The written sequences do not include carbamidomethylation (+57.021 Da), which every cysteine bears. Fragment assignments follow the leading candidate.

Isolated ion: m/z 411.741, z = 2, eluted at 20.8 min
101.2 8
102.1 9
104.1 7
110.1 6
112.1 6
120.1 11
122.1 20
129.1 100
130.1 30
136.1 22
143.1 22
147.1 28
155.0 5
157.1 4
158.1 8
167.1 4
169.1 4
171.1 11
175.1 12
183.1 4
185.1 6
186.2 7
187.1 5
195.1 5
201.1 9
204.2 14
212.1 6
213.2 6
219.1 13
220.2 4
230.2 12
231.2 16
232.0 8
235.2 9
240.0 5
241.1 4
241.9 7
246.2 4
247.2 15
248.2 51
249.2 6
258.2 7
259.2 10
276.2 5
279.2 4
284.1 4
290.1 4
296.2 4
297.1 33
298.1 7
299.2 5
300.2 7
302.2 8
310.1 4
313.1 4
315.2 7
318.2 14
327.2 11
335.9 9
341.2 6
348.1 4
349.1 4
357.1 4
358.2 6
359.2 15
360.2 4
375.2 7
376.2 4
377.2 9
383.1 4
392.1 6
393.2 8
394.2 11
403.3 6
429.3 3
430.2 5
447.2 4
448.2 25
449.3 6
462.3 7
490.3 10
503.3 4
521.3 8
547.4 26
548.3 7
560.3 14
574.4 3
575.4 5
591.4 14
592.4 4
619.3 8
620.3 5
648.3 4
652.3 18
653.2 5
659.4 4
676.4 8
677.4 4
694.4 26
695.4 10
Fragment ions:
- y1 +K, 147.1
- y3 +ET, 377.2
- y4 +A, 448.2
- y5 +V, 547.4
- y6 +F, 694.4
- b2 +KF, 276.2
- b3 +V, 375.2
- b5 +AE, 575.4
- b6 +T, 676.4
- y1-H2O, 129.1
- y2-NH3, 231.2
- y3-H2O, 359.2
- y4-H2O, 430.2
- b2-H2O, 258.2
- b2-NH3, 259.2
- b3-NH3, 358.2
- b4-NH3, 429.3
- a1, 101.2
- y2 or a2, 248.2
- immonium F, 120.1
- y4+i, 449.3
- y5+i, 548.3
- y6+i, 695.4
Putative peptide: KFVAETK (confidence 99%)
Mods: none; Formula: C38H63N9O11; Share of listed intensity explained: 39%; Bonds covered: 6 of 6; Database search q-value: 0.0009; Species: Trypanosoma brucei

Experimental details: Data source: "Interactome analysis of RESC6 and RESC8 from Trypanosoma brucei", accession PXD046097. Organism(s): Trypanosoma brucei. Experimental condition: strain: procyclic form 29-13; material: mitochondrial extract; extract: streptavidin pulldown of biotinylated proteins; genotype: RESC6-TurboID, RESC14 RNAi. Protease: trypsin. Precursors were fragmented using HCD; instrument: Orbitrap Fusion Lumos. Fragment m/z values are accurate only to about 0.5.